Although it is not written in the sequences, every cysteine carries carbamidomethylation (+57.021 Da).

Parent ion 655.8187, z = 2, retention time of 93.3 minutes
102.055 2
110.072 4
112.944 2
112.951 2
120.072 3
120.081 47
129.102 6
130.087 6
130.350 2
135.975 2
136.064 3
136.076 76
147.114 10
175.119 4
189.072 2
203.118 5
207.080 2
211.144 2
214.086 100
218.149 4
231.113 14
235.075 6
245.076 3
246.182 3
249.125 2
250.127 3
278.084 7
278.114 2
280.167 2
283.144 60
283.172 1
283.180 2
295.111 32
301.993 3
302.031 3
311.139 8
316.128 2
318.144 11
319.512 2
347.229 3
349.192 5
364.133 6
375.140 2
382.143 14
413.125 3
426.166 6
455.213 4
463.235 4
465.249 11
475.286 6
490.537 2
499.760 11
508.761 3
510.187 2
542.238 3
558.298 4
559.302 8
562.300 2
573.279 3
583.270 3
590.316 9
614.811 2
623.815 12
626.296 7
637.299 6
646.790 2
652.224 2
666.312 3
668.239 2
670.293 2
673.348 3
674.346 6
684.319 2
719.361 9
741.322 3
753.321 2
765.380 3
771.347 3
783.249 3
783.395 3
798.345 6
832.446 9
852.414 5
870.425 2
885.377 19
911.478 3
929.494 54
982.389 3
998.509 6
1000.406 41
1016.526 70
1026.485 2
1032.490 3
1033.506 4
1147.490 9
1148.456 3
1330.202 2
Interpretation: FM(ox)SPLEDQTVK
Estimated probability: 0.99
Other contenders: nothing close
Mods: oxidation on M2 | Calculated mass: 1309.6224 Da | Bond coverage: 9 of 10 | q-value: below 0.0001 | Protein: Titin (TTN, Q8WZ42) | Protein's organism: Homo sapiens | Measured neutral mass: 1309.623 Da
Matched peaks: 147.114 -> y1 | 246.182 -> y2 | 347.229 -> y3 | 475.286 -> y4 | 590.316 -> y5 | 719.361 -> y6 | 832.446 -> y7 | 929.494 -> y8 | 465.249 -> y8 2+ | 1016.526 -> y9 | 508.761 -> y9 2+ | 295.111 -> b2 | 382.143 -> b3 | 129.102 -> y1-H2O | 130.087 -> y1-NH3 | 573.279 -> y5-NH3 | 911.478 -> y8-H2O | 998.509 -> y9-H2O | 499.760 -> y9-H2O 2+ | 231.113 -> b2-CH4SO | 318.144 -> b3-CH4SO | 364.133 -> b3-H2O | 1147.490 -> b10-NH3 | 623.815 -> precursor-CH4SO 2+ | 455.213 -> PLED internal | 583.270 -> PLEDQ internal | 684.319 -> PLEDQT internal | 102.055 -> imm(E) | 120.081 -> imm(F)
Probably co-isolated: YFDSGDYNMAK, 2+, precursor 655.77. Ions: 218.149 -> y2 | 311.139 -> b2 | 349.192 -> y3 | 426.166 -> b3 | 463.235 -> y4 | 626.296 -> y5 | 741.322 -> y6 | 798.345 -> y7 | 885.377 -> y8 | 1000.406 -> y9

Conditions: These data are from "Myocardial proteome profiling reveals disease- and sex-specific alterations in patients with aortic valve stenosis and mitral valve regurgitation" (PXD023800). Sample source (organism): Homo sapiens. Recorded for this sample: run type: pooled QC; method: Q Exactive HF-X, label-free data-dependent acquisition, unfractionated. Proteolytic enzyme: trypsin. Which fragmentation method? HCD.